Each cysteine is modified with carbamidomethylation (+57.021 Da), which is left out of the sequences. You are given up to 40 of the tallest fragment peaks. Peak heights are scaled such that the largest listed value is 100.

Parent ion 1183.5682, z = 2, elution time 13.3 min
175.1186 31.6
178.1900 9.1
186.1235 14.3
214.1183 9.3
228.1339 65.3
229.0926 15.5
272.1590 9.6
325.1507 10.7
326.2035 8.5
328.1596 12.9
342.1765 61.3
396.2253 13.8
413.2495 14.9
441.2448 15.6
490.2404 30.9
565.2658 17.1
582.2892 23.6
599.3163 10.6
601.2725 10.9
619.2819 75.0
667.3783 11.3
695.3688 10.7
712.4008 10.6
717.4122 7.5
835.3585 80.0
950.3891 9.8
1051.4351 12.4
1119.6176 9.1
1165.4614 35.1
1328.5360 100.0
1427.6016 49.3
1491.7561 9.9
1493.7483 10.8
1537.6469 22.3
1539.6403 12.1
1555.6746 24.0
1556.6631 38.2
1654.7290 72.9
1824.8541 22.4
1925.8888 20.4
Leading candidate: LNNVTGIVQVYNTDTDEWER
Confidence: 99%
PTMs: none
Elemental formula: C102H156N28O37
Intensity explained: 86%
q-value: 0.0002
Explained peaks:
175.1186 31.6 y1
178.1900 9.1 ?
186.1235 14.3 internal NV-CO
214.1183 9.3 internal NV
228.1339 65.3 b2
229.0926 15.5 internal NN
272.1590 9.6 internal TGI
325.1507 10.7 b3-NH3
326.2035 8.5 ?
328.1596 12.9 internal NNV
342.1765 61.3 b3
396.2253 13.8 ?
413.2495 14.9 a4
441.2448 15.6 b4
490.2404 30.9 y3
565.2658 17.1 ?
582.2892 23.6 b6-NH3
599.3163 10.6 b6
601.2725 10.9 y4-H2O
619.2819 75.0 y4
667.3783 11.3 ?
695.3688 10.7 b7-NH3
712.4008 10.6 b7
717.4122 7.5 ?
835.3585 80.0 y6
950.3891 9.8 y7
1051.4351 12.4 y8
1119.6176 9.1 ?
1165.4614 35.1 y9
1328.5360 100.0 y10
1427.6016 49.3 y11
1491.7561 9.9 ?
1493.7483 10.8 ?
1537.6469 22.3 y12-H2O
1539.6403 12.1 ?
1555.6746 24.0 y12
1556.6631 38.2 ?
1654.7290 72.9 y13
1824.8541 22.4 y15
1925.8888 20.4 y16

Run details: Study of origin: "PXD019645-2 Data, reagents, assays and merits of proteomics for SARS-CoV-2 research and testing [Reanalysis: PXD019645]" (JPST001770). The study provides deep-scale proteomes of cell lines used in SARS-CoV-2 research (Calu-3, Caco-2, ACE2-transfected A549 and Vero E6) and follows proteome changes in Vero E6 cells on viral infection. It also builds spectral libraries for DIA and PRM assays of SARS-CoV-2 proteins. Digestion was done with trypsin. Spectra from Orbitrap Fusion Lumos.